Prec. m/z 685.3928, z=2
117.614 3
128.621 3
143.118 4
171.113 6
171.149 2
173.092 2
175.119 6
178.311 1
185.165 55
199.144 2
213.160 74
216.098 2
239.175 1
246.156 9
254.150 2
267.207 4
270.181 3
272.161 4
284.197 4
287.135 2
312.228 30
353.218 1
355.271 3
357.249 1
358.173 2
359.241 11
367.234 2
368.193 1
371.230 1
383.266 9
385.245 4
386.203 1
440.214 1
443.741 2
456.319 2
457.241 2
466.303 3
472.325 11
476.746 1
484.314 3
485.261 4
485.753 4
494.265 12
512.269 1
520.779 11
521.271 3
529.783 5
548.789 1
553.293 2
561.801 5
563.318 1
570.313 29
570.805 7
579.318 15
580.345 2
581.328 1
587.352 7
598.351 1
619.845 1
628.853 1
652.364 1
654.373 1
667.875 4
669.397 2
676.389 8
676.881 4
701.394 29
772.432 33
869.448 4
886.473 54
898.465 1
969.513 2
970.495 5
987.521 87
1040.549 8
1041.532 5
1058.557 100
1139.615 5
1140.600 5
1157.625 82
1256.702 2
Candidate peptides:
1. LVVATNANDILAR [0.99]
PTMs: none; Calculated monoisotopic mass: 1368.7725 Da; Precursor neutral mass: 1368.771 Da; Residues whose order the peaks leave open: none
Fragment ions:
* 143.12 = int VA-CO
* 171.11 = int VA
* 171.15 = int VV-CO
* 173.09 = int AT
* 175.12 = y1
* 185.17 = a2
* 199.14 = int VV
* 213.16 = b2
* 216.10 = int TN
* 246.16 = y2
* 254.15 = int VAT-H2O
* 270.18 = int VVA
* 272.16 = int VAT
* 287.14 = int ATN
* 312.23 = b3
* 355.27 = a4
* 358.17 = int ATNA
* 359.24 = y3
* 371.23 = int VVAT
* 383.27 = b4
* 386.20 = int VATN
* 443.74 = y8^2
* 456.32 = a5
* 466.30 = b5-H2O
* 472.33 = y4
* 484.31 = b5
* 485.26 = y9-H2O^2
* 485.75 = y9-NH3^2
* 494.27 = y9^2
* 520.78 = y10-H2O^2
* 521.27 = y10-NH3^2
* 529.78 = y10^2
* 570.81 = y11-NH3^2
* 579.32 = y11^2
* 580.35 = b6-H2O
* 581.33 = b6-NH3
* 587.35 = y5
* 598.35 = b6
* 619.85 = y12-H2O^2
* 628.85 = y12^2
* 652.36 = b7-NH3
* 669.40 = b7
* 676.39 = precursor-H2O^2
* 676.88 = precursor-NH3^2
* 701.39 = y6
* 772.43 = y7
* 869.45 = y8-NH3
* 886.47 = y8
* 898.47 = b9
* 969.51 = y9-H2O
* 970.50 = y9-NH3
* 987.52 = y9
* 1040.55 = y10-H2O
* 1041.53 = y10-NH3
* 1058.56 = y10
* 1139.62 = y11-H2O
* 1140.60 = y11-NH3
* 1157.63 = y11
* 1256.70 = y12

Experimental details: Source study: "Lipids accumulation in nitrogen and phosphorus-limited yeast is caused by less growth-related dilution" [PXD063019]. Species listed for the study: Yarrowia lipolytica and Rhodotorula toruloides. Sample details: strain: IFO0880; material: cells; method: label-free data-dependent acquisition, Orbitrap Fusion Lumos. The enzyme used for digestion was trypsin. Method used for fragmentation: HCD.